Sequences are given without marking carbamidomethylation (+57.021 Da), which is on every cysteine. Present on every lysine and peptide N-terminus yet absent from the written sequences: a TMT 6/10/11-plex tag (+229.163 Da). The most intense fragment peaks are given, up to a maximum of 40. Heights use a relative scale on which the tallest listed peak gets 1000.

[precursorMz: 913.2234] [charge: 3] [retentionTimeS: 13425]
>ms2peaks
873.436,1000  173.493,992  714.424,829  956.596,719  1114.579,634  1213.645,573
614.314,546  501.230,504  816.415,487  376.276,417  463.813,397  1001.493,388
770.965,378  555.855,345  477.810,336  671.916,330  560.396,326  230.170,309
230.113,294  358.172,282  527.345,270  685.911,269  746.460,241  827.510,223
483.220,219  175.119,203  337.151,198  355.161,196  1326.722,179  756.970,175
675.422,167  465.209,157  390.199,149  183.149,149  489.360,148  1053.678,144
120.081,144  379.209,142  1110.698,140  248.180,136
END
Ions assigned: y1 +K = 376.276 | y2 +L = 489.360 | y3 +A = 560.396 | y4 +D = 675.422 | y5 +A = 746.460 | y7 +PI = 956.596 | b5 2+ = 477.810 | b6 +V = 1053.678 | b6 2+ = 527.345 | b7 +G = 1110.698 | b7 2+ = 555.855 | b9 2+ +PY = 685.911 | b10 2+ +G = 714.424 | b11 2+ +L = 770.965 | b12 2+ +L = 827.510 | cleaved tag = 230.170
Suggested sequence: KGPNVVGPYGLLQPIADALK [0.99]
Modified residues: only the fixed ones
Molecular formula: C119[13C]12H216N27[15N]3O32
Monoisotopic mass: 2736.6511 Da
Mass error: -1.0 ppm
Explained intensity: 38%
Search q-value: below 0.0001
Measured neutral mass: 2736.648 Da
Order not shown by the fragments: K1-V5, P8-Y9, P14-I15

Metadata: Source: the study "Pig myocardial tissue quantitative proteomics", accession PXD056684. Biological source: Sus scrofa domesticus. Sample conditions: strain: Large White; material: myocardial tissue. Digested with trypsin. The peptide ions were fragmented by HCD; the mass spectrometer was Orbitrap Fusion.